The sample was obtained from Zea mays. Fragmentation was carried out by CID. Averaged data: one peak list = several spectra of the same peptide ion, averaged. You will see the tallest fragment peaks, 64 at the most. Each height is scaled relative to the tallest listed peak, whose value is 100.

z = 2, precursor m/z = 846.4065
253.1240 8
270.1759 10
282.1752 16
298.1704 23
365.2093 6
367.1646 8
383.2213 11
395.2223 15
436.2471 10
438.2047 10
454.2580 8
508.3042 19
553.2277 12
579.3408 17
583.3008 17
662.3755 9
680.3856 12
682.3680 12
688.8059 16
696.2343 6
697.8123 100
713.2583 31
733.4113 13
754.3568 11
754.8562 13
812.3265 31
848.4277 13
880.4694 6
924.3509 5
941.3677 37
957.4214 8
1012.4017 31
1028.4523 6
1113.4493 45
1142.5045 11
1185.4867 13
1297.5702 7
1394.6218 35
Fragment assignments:
- y2 +PH, 253.1240
- y3 +N, 367.1646
- y4 +A, 438.2047
- y5 +D, 553.2277
- y6 +C(cam), 713.2583
- y7 +V, 812.3265
- y8 +E, 941.3677
- y9 +A, 1012.4017
- y10 +T, 1113.4493
- y12 +LA, 1297.5702
- y13 +P, 1394.6218
- y13^2, 697.8123
- y14^2 +L, 754.3568
- b3 +(ac)-AAL, 298.1704
- b4 +P, 395.2223
- b5 +L, 508.3042
- b6 +A, 579.3408
- b7 +T, 680.3856
- b9 +AE, 880.4694
- y6-NH3, 696.2343
- y8-NH3, 924.3509
- y13-H2O^2, 688.8059
- b7-H2O, 662.3755
- b8-H2O, 733.4113
- a3, 270.1759
- internal-ALP, 282.1752
- internal-PLAT, 383.2213
- internal-PLATA, 454.2580
- internal-PLATAE, 583.3008
- y14^2 M+1, 754.8562
Proposed peptide: (ac)-AALPLATAEVC(cam)DANPH
Confidence: 0.99
PTMs: acetylation on the N-terminus and carbamidomethylation on C11
Elemental formula: C72H114N20O25S
Intensity explained: 88%
Bonds covered: 13 of 15